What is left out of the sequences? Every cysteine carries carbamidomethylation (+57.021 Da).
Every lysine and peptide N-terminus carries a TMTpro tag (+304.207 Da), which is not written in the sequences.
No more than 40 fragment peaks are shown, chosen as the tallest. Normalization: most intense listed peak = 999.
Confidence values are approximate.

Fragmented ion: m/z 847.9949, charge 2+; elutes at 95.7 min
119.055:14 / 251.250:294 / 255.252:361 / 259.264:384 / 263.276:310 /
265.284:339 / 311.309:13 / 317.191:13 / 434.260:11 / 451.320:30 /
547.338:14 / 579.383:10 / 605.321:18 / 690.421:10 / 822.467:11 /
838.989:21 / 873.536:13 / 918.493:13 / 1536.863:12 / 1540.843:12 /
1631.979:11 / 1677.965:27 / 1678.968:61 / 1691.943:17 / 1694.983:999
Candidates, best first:
1. ELLNVENQK (confidence 90%)
Mods: only the fixed ones; Theoretical neutral mass: 1693.9860 Da; Mass error: -6.3 ppm; Explained intensity: 4%; Bonds covered: 5 of 8; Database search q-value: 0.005; Precursor neutral mass: 1693.975 Da
Assigned peaks: 451.320 (y1+), 579.383 (y2+), 822.467 (y4+), 434.260 (b1+), 547.338 (b2+), 873.536 (b5+), 838.989 (precursor-H2O++)

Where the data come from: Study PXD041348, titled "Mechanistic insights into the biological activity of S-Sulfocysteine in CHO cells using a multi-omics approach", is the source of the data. The specimen is from Cricetulus griseus. Recorded for this sample: run type: fraction series; strain: CHO-K1 GS; material: cells; extract: tryptic peptides, high pH reversed-phase fraction; fraction: fraction 3. Enzyme used for proteolysis: trypsin. Instrument used: timsTOF Pro.